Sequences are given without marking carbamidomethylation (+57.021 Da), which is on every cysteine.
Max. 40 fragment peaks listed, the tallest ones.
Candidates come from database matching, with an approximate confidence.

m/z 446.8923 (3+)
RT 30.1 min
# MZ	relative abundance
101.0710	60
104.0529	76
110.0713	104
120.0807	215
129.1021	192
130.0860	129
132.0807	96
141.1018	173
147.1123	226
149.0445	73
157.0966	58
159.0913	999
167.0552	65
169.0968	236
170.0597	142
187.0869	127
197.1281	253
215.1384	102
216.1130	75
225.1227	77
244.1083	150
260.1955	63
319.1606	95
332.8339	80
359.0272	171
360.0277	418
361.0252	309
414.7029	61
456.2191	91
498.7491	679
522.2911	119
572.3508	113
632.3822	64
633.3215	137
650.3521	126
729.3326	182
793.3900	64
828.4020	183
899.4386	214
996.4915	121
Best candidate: VGWPAVCIHGDK (prob. 0.99)
Elemental formula: C60H91N17O16S
Calculated monoisotopic mass: 1337.6550 Da
Mass error: +0.0 ppm
Ion assignments:
  159.0913 imm W
  498.7491 y9++
  169.0968 internal PA
  147.1123 y1+
  899.4386 y8+
  129.1021 a2+
  828.4020 y7+
  729.3326 y6+
  141.1018 internal PA-CO
  244.1083 internal GW
  130.0860 y1-NH3+
  996.4915 y9+
  110.0713 imm H
  319.1606 y3+
  456.2191 y4+
  332.8339 y9+++
  216.1130 internal GW-CO
  414.7029 y7++
  157.0966 b2+

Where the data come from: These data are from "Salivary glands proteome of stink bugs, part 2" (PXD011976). The biological material was derived from Nezara viridula. Recorded for this sample: material: salivary glands; sex and stage: mature female; extract: soluble protein extract, trypsin digest. Digestion: trypsin. Mass spectrometer: Q Exactive Plus.